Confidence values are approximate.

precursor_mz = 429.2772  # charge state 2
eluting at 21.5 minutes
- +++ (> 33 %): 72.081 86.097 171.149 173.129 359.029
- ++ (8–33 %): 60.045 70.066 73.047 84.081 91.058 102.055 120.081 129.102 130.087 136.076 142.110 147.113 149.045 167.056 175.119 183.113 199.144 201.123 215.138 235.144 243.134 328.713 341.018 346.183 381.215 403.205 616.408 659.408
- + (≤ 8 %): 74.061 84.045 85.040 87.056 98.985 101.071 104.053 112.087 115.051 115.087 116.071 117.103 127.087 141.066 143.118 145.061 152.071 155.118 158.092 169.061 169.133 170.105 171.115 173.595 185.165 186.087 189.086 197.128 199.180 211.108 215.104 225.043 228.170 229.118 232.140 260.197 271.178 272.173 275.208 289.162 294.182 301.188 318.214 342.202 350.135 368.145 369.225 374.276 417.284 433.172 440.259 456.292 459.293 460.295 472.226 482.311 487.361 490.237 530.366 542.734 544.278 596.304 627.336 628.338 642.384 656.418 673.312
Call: VVEIVK(+43.01)K 75%; alternatively something unlisted 25%
Fragment annotation: 72.081 = imm(V), 86.097 = imm(L/I), 171.149 = a(2), 147.113 = y(1), 199.144 = b(2), 129.102 = y(1)-H2O, 84.081 = imm(K-NH3), 130.087 = y(1)-NH3, 102.055 = imm(E), 659.408 = y(5), 84.045 = imm(E-H2O), 318.214 = y(2), 642.384 = y(5)-NH3, 417.284 = y(3), 301.188 = y(2)-NH3, 530.366 = y(4), 342.202 = VEI internal

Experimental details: The sample derives from Homo sapiens. Conditions of this sample: treatment: bait: biotinylated LINC00955 RNA probe. Peptides were produced with trypsin as the protease. Spectra were acquired by HCD fragmentation; the instrument was Q Exactive HF.